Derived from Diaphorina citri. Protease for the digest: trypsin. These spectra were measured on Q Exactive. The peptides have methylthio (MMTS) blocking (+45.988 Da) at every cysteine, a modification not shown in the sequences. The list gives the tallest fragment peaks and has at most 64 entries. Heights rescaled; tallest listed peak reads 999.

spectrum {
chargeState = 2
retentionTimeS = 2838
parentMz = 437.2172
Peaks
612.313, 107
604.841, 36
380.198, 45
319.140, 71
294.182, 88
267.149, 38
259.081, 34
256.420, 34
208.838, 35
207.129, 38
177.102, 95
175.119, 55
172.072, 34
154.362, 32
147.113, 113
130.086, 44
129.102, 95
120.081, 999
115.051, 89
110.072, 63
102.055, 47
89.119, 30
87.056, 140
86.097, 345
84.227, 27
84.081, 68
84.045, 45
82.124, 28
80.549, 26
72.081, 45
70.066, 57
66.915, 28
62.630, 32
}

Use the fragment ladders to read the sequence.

Precursor record: m/z 437.2172 | charge 2+ | neutral mass 872.420 Da.

y fragments, read from the C-terminus, starting with one water and one proton (19.018):
y1 147.113: +128.095 = K
y2 294.182: +147.069 = F
y ion 612.313: +318.131 = an unassigned stretch
Difference between MH+ and the last y ion: 261.11 = a gap that could be F + N

The b series goes from the N-terminus, and its starting value is a proton (1.007):
b ion 115.051: +114.044 = maybe N, or G + G
b ion 319.140: +204.089 = a gap that could be F + G

Across the two ladders, b 115.051 to the complement of y 612.313: 147.07 = F
Across the two ladders, b 319.140 to the complement of y 612.313: 57.02 = G
Across the two ladders, b 319.140 to the complement of y 294.182: 261.11 = a gap that could be F + N

These steps get as far as (114.044 Da)FG(261.11 Da)FK, leaving the gaps open.

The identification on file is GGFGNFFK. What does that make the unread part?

GG weighs 114.043, for the gap of 114.044.
NF weighs 261.111, for the gap of 261.11.
Total: 872.418 Da calculated, 872.420 Da from the precursor.

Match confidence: secure, 99%
Ion assignments: 84.081 (imm. K-NH3), 87.056 (a2), 115.051 (b2), 120.081 (imm. F), 129.102 (y1-H2O), 130.086 (y1-NH3), 147.113 (y1), 172.072 (int(GN)), 294.182 (y2), 319.140 (b4), 380.198 (y6++), 612.313 (y5)